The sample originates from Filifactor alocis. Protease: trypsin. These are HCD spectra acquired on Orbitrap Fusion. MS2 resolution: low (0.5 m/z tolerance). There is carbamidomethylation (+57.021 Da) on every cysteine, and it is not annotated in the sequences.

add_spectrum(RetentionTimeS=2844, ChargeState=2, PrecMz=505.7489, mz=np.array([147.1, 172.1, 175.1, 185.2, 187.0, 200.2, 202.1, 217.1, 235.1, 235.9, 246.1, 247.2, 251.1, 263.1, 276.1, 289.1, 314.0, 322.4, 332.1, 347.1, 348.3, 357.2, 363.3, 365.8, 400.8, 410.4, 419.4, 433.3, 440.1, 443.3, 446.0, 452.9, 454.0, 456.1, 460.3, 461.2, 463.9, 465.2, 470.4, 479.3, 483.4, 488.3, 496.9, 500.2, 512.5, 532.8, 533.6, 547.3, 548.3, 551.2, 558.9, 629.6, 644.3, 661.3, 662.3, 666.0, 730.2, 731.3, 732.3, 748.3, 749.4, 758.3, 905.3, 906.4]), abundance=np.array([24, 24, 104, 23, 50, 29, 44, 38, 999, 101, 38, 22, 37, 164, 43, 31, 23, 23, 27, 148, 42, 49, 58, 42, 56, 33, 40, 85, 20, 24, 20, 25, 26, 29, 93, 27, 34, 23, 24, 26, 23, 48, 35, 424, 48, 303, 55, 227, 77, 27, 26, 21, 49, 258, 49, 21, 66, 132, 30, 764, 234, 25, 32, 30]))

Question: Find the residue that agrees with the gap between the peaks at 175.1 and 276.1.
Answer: Peak-to-peak difference 101.0; matches threonine (T), residue mass 101.0.

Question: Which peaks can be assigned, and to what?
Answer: y1 +R at 175.1; y2 +T at 276.1; y3 +A at 347.1; y4 +L at 460.3; y5 +S at 547.3; y6 +N at 661.3; y7 +S at 748.3; b2 +DF at 263.1; b5 +SNS at 551.2; y4-NH3 at 443.3; y6-NH3 at 644.3; y7-NH3 at 731.3; b3-H2O at 332.1; a2 at 235.1; y4 13C at 461.2; y5 13C at 548.3; y6 13C at 662.3; y7-NH3 13C at 732.3; y7 13C at 749.4

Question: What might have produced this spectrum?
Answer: DFSNSLATR, very strong

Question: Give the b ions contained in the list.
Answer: b2 and b5.

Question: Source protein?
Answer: glutamine synthetase (glnA, D6GSB7), residues 407 to 415.

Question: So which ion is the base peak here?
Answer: mz=235.1; ion=a2; description=the first 2 residues (DF), charge 1+, minus CO